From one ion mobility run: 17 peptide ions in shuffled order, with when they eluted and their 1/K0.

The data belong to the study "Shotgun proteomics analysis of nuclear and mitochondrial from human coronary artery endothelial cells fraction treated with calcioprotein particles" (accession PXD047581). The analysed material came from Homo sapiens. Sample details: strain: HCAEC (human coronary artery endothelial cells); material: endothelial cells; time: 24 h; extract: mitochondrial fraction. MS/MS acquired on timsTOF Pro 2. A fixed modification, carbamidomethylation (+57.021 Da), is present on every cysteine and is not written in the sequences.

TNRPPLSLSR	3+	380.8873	13.0	0.687
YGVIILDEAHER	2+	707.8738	26.1	1.025
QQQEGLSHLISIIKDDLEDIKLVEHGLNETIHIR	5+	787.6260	52.1	0.987
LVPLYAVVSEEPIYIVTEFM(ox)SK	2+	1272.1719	53.4	1.383
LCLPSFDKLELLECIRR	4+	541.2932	44.9	0.825
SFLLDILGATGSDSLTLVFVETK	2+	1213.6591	54.4	1.343
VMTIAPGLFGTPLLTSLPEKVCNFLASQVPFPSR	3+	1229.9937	54.1	1.239
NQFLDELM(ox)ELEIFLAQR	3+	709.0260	54.3	0.940
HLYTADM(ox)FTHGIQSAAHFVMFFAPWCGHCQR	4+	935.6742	49.7	1.111
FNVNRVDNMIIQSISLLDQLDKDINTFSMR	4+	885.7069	54.4	0.922
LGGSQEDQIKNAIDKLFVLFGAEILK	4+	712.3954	54.2	0.925
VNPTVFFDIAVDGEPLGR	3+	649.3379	50.5	0.957
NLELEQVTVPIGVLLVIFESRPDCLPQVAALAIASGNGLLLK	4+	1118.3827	54.6	1.317
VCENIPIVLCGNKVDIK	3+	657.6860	35.1	0.925
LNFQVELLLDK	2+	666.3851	45.0	0.940
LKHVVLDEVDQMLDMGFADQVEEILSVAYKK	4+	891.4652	52.7	1.071
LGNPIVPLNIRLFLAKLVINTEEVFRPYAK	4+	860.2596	53.7	1.089